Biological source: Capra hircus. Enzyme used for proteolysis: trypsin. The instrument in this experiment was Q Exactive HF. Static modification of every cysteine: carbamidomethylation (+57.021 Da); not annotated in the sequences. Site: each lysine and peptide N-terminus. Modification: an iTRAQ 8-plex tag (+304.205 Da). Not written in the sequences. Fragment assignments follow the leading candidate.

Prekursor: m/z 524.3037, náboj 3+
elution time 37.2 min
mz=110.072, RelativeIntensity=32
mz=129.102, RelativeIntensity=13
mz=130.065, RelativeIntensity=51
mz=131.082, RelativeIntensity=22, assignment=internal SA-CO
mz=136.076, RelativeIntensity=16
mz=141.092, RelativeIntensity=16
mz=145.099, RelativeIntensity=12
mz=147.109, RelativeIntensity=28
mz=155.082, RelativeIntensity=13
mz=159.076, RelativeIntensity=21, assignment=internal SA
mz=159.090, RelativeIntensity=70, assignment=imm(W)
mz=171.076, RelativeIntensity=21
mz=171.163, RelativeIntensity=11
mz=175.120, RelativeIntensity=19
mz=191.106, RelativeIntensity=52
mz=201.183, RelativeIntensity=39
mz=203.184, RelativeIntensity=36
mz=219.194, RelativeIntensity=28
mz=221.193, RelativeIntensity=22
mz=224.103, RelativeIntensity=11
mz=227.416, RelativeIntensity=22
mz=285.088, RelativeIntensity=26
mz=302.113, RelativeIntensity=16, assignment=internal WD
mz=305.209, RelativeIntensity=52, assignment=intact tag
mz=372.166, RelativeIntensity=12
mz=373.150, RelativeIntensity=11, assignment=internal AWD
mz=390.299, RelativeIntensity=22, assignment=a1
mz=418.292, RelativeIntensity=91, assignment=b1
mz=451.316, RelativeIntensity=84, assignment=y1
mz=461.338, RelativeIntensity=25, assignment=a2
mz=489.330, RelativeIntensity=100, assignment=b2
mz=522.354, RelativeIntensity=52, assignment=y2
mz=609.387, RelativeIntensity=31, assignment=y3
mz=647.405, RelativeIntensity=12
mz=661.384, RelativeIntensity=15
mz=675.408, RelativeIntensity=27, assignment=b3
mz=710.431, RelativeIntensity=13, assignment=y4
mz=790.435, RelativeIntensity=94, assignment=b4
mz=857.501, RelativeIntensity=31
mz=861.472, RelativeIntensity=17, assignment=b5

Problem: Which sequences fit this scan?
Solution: LAWDATSAK
Conf.: confident, 99%
Lower-ranked matches: none found

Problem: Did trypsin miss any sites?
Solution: No site was missed.